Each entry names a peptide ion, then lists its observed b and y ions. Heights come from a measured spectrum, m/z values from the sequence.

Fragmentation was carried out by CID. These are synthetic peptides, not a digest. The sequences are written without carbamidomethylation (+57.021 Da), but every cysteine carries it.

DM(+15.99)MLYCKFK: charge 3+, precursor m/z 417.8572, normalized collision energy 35
147.113	2	y1
211.642	2	y3(2+)
263.070	32	b2
291.657	3	y4(2+)
294.181	4	y2
373.189	34	y5(2+)
394.110	8	b3
422.276	1	y3
429.731	44	y6(2+)
479.695	2	b7(2+)
495.251	100	y7(2+)
507.194	5	b4
553.229	1	b8(2+)
568.769	9	y8(2+)
582.307	7	y4
670.258	5	b5
745.370	8	y5
830.288	1	b6
858.454	1	y6
958.383	1	b7
989.495	1	y7

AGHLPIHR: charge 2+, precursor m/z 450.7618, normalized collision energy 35
129.066	1	b2
175.119	5	y1
190.108	1	b4(2+)
266.125	31	b3
295.176	1	b6(2+)
312.178	3	y2
318.203	1	y5(2+)
363.706	1	b7(2+)
379.209	42	b4
386.732	40	y6(2+)
415.243	5	y7(2+)
425.262	1	y3
476.262	1	b5
522.315	100	y4
589.346	2	b6
635.399	23	y5
726.405	6	b7
772.458	1	y6
829.479	1	y7

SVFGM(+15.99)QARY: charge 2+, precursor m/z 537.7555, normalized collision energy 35
182.081	2	y1
187.108	4	b2
269.143	1	y4(2+)
334.176	3	b3
338.182	9	y2
342.660	1	y5(2+)
371.171	1	y6(2+)
391.198	1	b4
409.219	4	y3
444.705	100	y7(2+)
447.219	18	b8(2+)
494.239	1	y8(2+)
538.233	1	b5
666.292	1	b6
684.313	3	y5
737.329	4	b7
741.335	16	y6
888.403	22	y7
893.430	4	b8
987.472	1	y8

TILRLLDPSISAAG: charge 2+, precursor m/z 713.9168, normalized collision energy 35
215.139	1	b2
218.114	1	y3
305.146	4	y4
328.223	1	b3
413.263	1	b7(2+)
418.230	1	y5
461.790	1	b8(2+)
484.324	3	b4
505.262	1	y6
505.306	1	b9(2+)
550.309	1	y11(2+)
561.848	4	b10(2+)
597.408	7	b5
602.314	31	y7
605.364	4	b11(2+)
606.851	2	y12(2+)
640.882	21	b12(2+)
663.393	1	y13(2+)
676.401	100	b13(2+)
710.492	1	b6
717.341	1	y8
825.519	42	b7
830.425	1	y9
922.572	1	b8
943.509	1	y10
1009.604	2	b9
1099.611	1	y11
1122.688	19	b10
1209.720	3	b11
1212.695	1	y12
1280.757	1	b12

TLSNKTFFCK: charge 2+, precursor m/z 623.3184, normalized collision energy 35
215.139	12	b2
272.658	1	b5(2+)
302.171	3	b3
307.143	14	y2
323.182	1	b6(2+)
415.715	1	y6(2+)
416.214	5	b4
454.212	21	y3
470.250	1	b8(2+)
472.737	8	y7(2+)
516.253	100	y8(2+)
544.309	8	b5
550.266	5	b9(2+)
572.795	13	y9(2+)
601.280	61	y4
645.357	7	b6
702.328	48	y5
792.425	8	b7
830.423	14	y6
939.493	16	b8
944.466	17	y7
1031.498	86	y8
1099.524	13	b9
1144.582	1	y9

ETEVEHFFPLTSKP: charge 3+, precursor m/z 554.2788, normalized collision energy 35
166.102	1	y3(2+)
231.098	1	b2
244.166	2	y2
273.168	1	y5(2+)
321.695	100	y6(2+)
331.198	6	y3
360.140	1	b3
363.159	1	b6(2+)
395.229	6	y7(2+)
432.245	35	y4
436.693	1	b7(2+)
459.209	1	b4
468.763	2	y8(2+)
510.227	14	b8(2+)
537.293	6	y9(2+)
545.329	36	y5
558.753	1	b9(2+)
588.251	1	b5
601.814	47	y10(2+)
615.295	2	b10(2+)
642.382	90	y6
651.348	20	y11(2+)
665.819	1	b11(2+)
709.335	1	b12(2+)
715.869	16	y12(2+)
725.310	1	b6
766.393	1	y13(2+)
773.383	8	b13(2+)
789.451	1	y7
872.378	1	b7
936.519	1	y8
1019.447	4	b8
1229.584	1	b10
1330.631	1	b11
1417.663	1	b12
1430.731	1	y12

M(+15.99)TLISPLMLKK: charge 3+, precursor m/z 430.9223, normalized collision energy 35
138.108	1	y2(2+)
147.113	5	y1
249.090	29	b2
260.170	10	y4(2+)
275.208	7	y2
362.174	11	b3
365.238	34	y6(2+)
388.292	27	y3
408.754	72	y7(2+)
465.296	90	y8(2+)
475.258	3	b4
519.332	46	y4
521.838	100	y9(2+)
562.291	6	b5
572.362	49	y10(2+)
572.827	49	b10(2+)
632.416	6	y5
659.343	4	b6
729.469	9	y6
772.427	4	b7
816.501	6	y7
903.468	1	b8
929.585	1	y8
1016.552	1	b9

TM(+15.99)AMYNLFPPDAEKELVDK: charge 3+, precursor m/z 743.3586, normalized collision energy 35
249.090	5	b2
262.140	1	y2
302.171	1	y5(2+)
320.127	7	b3
361.208	1	y3
366.219	1	y6(2+)
451.168	3	b4
466.258	2	y8(2+)
474.292	1	y4
523.772	1	y9(2+)
572.298	2	y10(2+)
603.335	1	y5
614.231	3	b5
620.825	54	y11(2+)
694.359	21	y12(2+)
728.274	3	b6
731.430	4	y6
750.901	1	y13(2+)
807.922	16	y14(2+)
813.371	1	b14(2+)
841.358	11	b7
860.472	1	y7
889.454	35	y15(2+)
931.509	1	y8
934.434	1	b16(2+)
954.974	24	y16(2+)
983.968	1	b17(2+)
988.427	9	b8
990.493	100	y17(2+)
1041.482	2	b18(2+)
1046.536	1	y9
1064.010	3	y18(2+)
1085.479	1	b9
1143.589	6	y10
1182.532	1	b10
1240.642	16	y11
1297.559	1	b11
1387.710	1	y12
1614.837	1	y14

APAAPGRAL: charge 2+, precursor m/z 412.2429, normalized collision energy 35
132.102	1	y1
169.097	12	b2
203.139	1	y2
240.134	20	b3
257.161	15	y5(2+)
292.679	2	y6(2+)
311.171	58	b4
311.177	58	b7(2+)
328.198	1	y7(2+)
346.696	16	b8(2+)
359.240	2	y3
376.724	46	y8(2+)
416.262	1	y4
465.246	1	b6
513.314	100	y5
584.352	17	y6
621.347	3	b7
655.389	25	y7
692.384	2	b8
752.441	1	y8